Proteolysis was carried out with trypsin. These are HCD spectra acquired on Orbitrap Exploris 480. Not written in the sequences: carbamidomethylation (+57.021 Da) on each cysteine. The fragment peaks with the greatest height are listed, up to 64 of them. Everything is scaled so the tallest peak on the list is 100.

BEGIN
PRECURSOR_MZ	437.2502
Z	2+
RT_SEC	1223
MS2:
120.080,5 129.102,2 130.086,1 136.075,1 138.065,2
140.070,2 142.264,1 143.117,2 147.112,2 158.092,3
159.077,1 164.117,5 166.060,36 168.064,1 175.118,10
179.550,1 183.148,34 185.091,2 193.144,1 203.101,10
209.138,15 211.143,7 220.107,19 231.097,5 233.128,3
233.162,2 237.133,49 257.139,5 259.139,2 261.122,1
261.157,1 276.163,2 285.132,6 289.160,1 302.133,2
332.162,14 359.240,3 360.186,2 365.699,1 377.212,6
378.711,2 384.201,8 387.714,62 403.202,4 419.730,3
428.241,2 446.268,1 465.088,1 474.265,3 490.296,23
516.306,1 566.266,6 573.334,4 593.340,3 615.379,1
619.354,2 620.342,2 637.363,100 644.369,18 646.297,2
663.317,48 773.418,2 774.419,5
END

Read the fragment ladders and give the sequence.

Converting the precursor at m/z 437.2502 (2+) to neutral mass gives 872.486 Da.

The y ions, taken from the C-terminus, build up from water plus a proton (19.018):
y1 175.118: +156.100 = R
y2 276.163: +101.045 = T
y3 377.212: +101.049 = T
y4 490.296: +113.084 = L/I
y5 637.363: +147.067 = F
y6 774.419: +137.056 = H
Gap from the last y ion to MH+: 99.07 = V

Here is the b series, read from the N-terminus and starting from a proton (1.007):
b2 237.133: +236.126 = possibly H + V (order not shown)
b3 384.201: +147.068 = F

The spectrum is assigned to VHFLTTR, calculated mass 872.487 Da. Telling L from I takes more than these masses.

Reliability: 99%
Interpreted peaks: 120.080 imm(F) | 158.092 y1-NH3 | 175.118 y1 | 185.091 int. TT-H2O | 203.101 int. TT | 209.138 a2 | 233.162 int. FL-CO | 237.133 b2 | 257.139 int. HF-CO | 259.139 y2-NH3 | 261.157 int. FL | 276.163 y2 | 285.132 int. HF | 360.186 y3-NH3 | 377.212 y3 | 378.711 y6-H2O^2 | 384.201 b3 | 387.714 y6^2 | 428.241 prec-H2O^2 | 490.296 y4 | 619.354 y5-H2O | 620.342 y5-NH3 | 637.363 y5 | 774.419 y6